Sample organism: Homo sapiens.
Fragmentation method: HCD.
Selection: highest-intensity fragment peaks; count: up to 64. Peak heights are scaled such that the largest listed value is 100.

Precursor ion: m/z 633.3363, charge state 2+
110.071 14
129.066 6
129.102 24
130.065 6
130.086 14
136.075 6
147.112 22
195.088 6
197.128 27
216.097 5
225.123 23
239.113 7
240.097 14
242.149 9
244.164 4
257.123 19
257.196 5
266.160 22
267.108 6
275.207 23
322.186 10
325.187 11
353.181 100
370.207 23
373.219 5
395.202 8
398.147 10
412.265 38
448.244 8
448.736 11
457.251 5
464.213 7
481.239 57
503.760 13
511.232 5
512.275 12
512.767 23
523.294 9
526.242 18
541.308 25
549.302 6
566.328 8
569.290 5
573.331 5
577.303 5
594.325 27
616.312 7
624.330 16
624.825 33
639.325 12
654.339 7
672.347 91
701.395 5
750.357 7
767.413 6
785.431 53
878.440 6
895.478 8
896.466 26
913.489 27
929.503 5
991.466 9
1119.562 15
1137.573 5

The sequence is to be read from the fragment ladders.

Precursor neutral mass is 1264.658 Da (m/z 633.3363, charge state 2+).

From a start of water plus a proton (19.018), the y ions read from the C-terminal end:
y1 147.112: +128.094 = K
y2 275.207: +128.095 = K
y3 412.265: +137.058 = H
y4 541.308: +129.043 = E
y5 672.347: +131.039 = M
y6 785.431: +113.084 = L/I
y7 913.489: +128.058 = Q
Delta mass, final y ion to intact peptide (MH+): 352.18 = an unassigned stretch

Take a proton (1.007) as the start and read the b series from the N-terminus:
b ion 225.123: +224.116 = an unassigned stretch
b ion 353.181: +128.058 = Q
b ion 481.239: +128.058 = Q
b ion 594.325: +113.086 = L/I
b ion 991.466: +397.141 = an unassigned stretch
b ion 1119.562: +128.096 = K
Remainder from the last b ion to MH+ minus water: 128.09 = K

These singly charged ions give only part of the sequence: [224.116 Da]QQLMEHKK. I and L are not distinguished.

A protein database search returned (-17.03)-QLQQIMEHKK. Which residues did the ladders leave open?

The gap of 224.116 is (-17.03)-QL, calculated 224.116.
Peptide mass: 1264.660 Da (calculated).

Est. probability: 99%
Fragment ions: 147.112 = y1 | 275.207 = y2 | 412.265 = y3 | 541.308 = y4 | 672.347 = y5 | 785.431 = y6 | 913.489 = y7 | 457.251 = y7²⁺ | 225.123 = b2 | 353.181 = b3 | 481.239 = b4 | 594.325 = b5 | 991.466 = b8 | 1119.562 = b9 | 129.102 = y1-H2O | 130.086 = y1-NH3 | 257.196 = y2-H2O | 523.294 = y4-H2O | 654.339 = y5-H2O | 895.478 = y7-H2O | 896.466 = y7-NH3 | 448.244 = y7-H2O²⁺ | 448.736 = y7-NH3²⁺ | 512.275 = y8-H2O²⁺ | 512.767 = y8-NH3²⁺ | 464.213 = b4-NH3 | 197.128 = a2 | 325.187 = a3 | 566.328 = a5 | 624.330 = prec-H2O²⁺ | 624.825 = prec-NH3²⁺ | 239.113 = internal EH-CO | 242.149 = internal LQ | 257.123 = internal QQ | 266.160 = internal HK | 267.108 = internal EH | 370.207 = internal LQQ | 395.202 = internal EHK | 398.147 = internal MEH | 511.232 = internal IMEH | 526.242 = internal MEHK | 110.071 = immonium H